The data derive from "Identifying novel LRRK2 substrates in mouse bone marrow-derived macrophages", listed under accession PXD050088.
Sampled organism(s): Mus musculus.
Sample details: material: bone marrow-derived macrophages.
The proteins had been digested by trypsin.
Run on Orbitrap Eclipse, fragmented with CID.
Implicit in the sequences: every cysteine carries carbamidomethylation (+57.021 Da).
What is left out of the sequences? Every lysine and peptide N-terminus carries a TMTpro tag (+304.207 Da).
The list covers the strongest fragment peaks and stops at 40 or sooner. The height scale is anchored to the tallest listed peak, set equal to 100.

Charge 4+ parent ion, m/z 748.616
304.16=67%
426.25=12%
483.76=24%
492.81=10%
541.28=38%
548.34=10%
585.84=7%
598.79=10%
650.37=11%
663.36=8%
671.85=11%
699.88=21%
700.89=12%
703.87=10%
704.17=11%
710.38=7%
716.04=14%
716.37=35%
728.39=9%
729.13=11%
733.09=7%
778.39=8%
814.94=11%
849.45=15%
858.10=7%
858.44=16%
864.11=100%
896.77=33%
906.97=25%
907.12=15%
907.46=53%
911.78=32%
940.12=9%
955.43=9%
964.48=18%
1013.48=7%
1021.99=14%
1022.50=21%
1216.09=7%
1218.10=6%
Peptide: ARLLPEGEETVES[Phospho]DDDKDER
Confidence: secure, 99%
Protein: UPF0690 protein C1orf52 homolog (Q9CWU4)
Precursor neutral mass: 2990.435 Da
Order not shown by the fragments: A1-E6, G7-E8, V11-E12, K17-D18, E19-R20
Matched peaks:
304.16 → y2
426.25 → y4(2+)
483.76 → y5(2+)
541.28 → y6(2+)
598.79 → y7(2+)
492.81 → b6(2+)
585.84 → b8(2+)
650.37 → b9(2+)
700.89 → b10(2+)
814.94 → b12(2+)
1013.48 → b15(2+)
896.77 → b18(3+)
955.43 → y14-H3PO4(2+)
849.45 → b13-H3PO4(2+)
906.97 → b14-H3PO4(2+)
964.48 → b15-H3PO4(2+)
1021.99 → b16-H3PO4(2+)
548.34 → int DK
663.36 → int DDK
778.39 → int DDDK
907.46 → b14-H3PO4(2+)+i
1022.50 → b16-H3PO4(2+)+i